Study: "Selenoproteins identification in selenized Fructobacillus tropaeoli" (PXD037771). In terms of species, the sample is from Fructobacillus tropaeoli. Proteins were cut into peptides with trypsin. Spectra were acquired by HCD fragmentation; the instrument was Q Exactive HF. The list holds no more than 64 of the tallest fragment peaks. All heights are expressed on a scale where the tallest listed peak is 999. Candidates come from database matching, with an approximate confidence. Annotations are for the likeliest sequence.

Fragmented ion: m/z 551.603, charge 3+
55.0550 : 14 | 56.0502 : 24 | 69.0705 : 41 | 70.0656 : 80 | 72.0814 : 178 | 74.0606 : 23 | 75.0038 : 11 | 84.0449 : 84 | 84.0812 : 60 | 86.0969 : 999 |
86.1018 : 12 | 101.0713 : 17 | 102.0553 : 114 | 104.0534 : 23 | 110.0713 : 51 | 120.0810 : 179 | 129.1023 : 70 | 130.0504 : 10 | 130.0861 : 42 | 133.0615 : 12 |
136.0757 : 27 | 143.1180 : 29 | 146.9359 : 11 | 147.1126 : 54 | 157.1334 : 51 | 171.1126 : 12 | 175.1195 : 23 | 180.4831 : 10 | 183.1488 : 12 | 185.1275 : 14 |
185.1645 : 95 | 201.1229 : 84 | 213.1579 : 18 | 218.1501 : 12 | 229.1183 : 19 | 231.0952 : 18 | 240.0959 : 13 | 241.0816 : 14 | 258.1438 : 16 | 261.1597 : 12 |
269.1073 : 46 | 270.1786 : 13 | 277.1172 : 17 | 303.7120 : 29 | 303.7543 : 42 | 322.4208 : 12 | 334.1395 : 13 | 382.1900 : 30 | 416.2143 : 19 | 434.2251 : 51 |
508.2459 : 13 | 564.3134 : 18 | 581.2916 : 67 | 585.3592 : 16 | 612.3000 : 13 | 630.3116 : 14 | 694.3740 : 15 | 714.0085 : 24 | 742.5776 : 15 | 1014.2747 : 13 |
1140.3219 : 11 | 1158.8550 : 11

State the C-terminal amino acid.
Lysine, written K.

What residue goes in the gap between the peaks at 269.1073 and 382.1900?
A gap of 113.0827 fits leucine or isoleucine (L/I), residue mass 113.0841.

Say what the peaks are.
147.11: y1 +K, 74.06: y1(2+), 434.23: y4 +GTE, 581.29: y5 +F, 694.37: y6 +I, 269.11: b2 +MH, 382.19: b3 +L, 630.31: b5 +TF, 129.10: y1-H2O, 130.09: y1-NH3, 258.14: y2-H2O, 416.21: y4-H2O, 612.30: b5-H2O, 157.13: int. AI-CO, 185.13: int. AI, 231.10: int. TE, 261.16: int. IF, 277.12: int. FE, 84.04: E-H2O immonium, 84.08: K-NH3 immonium, 86.10: L/I immonium, 102.06: E immonium, 104.05: M immonium, 110.07: H immonium, 120.08: F immonium

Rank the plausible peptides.
MHLTFEEAIFGTEK (99%)

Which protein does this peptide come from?
DnaJ-like molecular chaperone (FTRO_0011300, A0A3F3GYD3), residues 124 to 137; number of other genes with the same peptide: 1.

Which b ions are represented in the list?
b2, b3 and b5.

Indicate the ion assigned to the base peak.
The identity of the m/z 86.0969 peak is L/I immonium: the immonium ion of leucine or isoleucine.

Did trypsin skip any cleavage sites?
No missed sites.